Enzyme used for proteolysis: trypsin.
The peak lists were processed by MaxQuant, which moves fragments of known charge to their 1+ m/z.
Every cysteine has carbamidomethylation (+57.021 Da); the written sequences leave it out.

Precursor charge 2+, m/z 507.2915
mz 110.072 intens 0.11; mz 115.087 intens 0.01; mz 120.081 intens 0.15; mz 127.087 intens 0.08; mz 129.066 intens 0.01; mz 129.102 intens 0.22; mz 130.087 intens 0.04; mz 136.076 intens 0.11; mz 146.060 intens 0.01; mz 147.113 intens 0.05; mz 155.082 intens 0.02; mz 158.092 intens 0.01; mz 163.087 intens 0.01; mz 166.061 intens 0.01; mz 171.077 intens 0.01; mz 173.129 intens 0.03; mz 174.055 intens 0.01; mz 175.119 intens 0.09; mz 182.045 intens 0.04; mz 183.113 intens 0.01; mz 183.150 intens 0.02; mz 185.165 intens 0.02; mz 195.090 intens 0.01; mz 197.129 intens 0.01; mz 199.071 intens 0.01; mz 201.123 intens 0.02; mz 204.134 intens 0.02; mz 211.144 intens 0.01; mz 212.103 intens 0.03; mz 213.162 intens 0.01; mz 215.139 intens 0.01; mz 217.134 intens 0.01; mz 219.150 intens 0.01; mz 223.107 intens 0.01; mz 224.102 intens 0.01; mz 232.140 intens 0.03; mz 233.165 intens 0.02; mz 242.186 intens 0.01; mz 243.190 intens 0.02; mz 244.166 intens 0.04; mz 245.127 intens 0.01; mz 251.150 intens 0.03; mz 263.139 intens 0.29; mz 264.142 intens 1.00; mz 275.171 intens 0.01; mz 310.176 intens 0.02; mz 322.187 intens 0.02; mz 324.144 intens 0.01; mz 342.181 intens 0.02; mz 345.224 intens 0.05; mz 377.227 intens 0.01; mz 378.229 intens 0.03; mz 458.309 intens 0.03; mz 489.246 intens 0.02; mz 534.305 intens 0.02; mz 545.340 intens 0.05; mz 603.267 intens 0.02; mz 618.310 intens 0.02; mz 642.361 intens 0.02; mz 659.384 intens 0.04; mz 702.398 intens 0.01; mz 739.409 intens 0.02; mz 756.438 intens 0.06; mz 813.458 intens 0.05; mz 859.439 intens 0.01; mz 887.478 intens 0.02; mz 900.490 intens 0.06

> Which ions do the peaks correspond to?
y1 +R	175.119
y2 +G	232.140
y3 +I	345.224
y4 +I	458.309
y5 +S	545.340
y6 +N	659.384
y7 +P	756.438
y8 +G	813.458
y9 +S	900.490
b2 +LS	201.123
y1-NH3	158.092
y6-NH3	642.361
y7-NH3	739.409
b2-H2O	183.113
a2	173.129

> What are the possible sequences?
LSGPNSIIGR (99%)

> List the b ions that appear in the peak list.
b2.

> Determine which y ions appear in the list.
y1, y2, y3, y4, y5, y6, y7, y8 and y9.

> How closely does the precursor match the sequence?
m/z calculated: 507.2905. Resulting error: +1.9 ppm.

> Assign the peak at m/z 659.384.
m/z 659.384, ion y6, the last 6 residues (NSIIGR), charge 1+.